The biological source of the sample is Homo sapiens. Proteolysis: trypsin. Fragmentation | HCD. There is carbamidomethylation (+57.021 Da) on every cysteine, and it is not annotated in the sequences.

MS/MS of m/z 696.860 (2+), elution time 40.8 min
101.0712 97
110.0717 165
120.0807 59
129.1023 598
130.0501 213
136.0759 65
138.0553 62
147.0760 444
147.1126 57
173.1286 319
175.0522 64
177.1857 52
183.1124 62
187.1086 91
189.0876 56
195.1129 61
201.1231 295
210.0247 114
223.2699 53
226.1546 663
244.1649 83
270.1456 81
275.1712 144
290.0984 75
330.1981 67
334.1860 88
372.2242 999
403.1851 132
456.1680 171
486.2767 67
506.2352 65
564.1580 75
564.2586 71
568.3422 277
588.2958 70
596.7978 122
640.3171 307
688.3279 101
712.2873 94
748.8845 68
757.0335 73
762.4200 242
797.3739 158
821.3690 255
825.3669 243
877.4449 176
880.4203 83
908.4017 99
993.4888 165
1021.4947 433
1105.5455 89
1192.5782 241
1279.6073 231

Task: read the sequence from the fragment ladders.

The neutral mass is 1391.705 Da for the 2+ precursor at m/z 696.860.

y series, C-terminal residue first, counted from water plus a proton (19.018):
y1 147.0760: +128.0582 = Q
y2 275.1712: +128.0952 = K
y3 372.2242: +97.0530 = P
y5 568.3422: +196.1180 = a mass that would fit P + V
y7 762.4200: +194.0778 = a mass that would fit G + H
y8 877.4449: +115.0249 = D
y10 1105.5455: +228.1006 = a mass that would fit D + L/I, or E + V, or M + P, or N + N
y11 1192.5782: +87.0327 = S
y12 1279.6073: +87.0291 = S
Subtracting the last y ion from MH+: 113.11 = L/I

The b ions, taken from the N-terminus, build up from a proton (1.007):
b2 201.1231: +200.1158 = a mass that would fit L/I + S, or T + V
b4 403.1851: +202.0620 = a mass that would fit A + M, or D + S
b(n) 688.3279: +285.1428 = a mass that would fit E + R, or V + W
b(n) 825.3669: +137.0390 = H
b(n) 1021.4947: +196.1278 = a mass that would fit P + V
MH+ - H2O - last b ion: 353.21 = unidentified residues

b 403.1851 plus y 1105.5455 differs from the neutral mass plus two protons by 115.01 = D
b 403.1851 plus y 877.4449 differs from the neutral mass plus two protons by 113.09 = L/I
b 688.3279 plus y 762.4200 differs from the neutral mass plus two protons by 57.03 = G

The steps fix LSSDLDGH[196.1278 Da]PKQ, where a mass stands for residues that they leave open. L is written for L/I.

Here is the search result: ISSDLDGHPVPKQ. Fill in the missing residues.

- PV: calculated 196.121, observed 196.1278
The peptide's calculated mass is 1391.704 Da.

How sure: secure, 99%
Explained peaks:
147.0760 y1
275.1712 y2
372.2242 y3
568.3422 y5
762.4200 y7
877.4449 y8
1105.5455 y10
1192.5782 y11
596.7978 y11^2+
1279.6073 y12
640.3171 y12^2+
201.1231 b2
403.1851 b4
688.3279 b7
825.3669 b8
1021.4947 b10
130.0501 y1-NH3
588.2958 y11-NH3^2+
183.1124 b2-H2O
270.1456 b3-H2O
173.1286 a2
797.3739 a8
226.1546 internal-PK
290.0984 internal-SSD
334.1860 internal-HPV
101.0712 imm. Q
110.0717 imm. H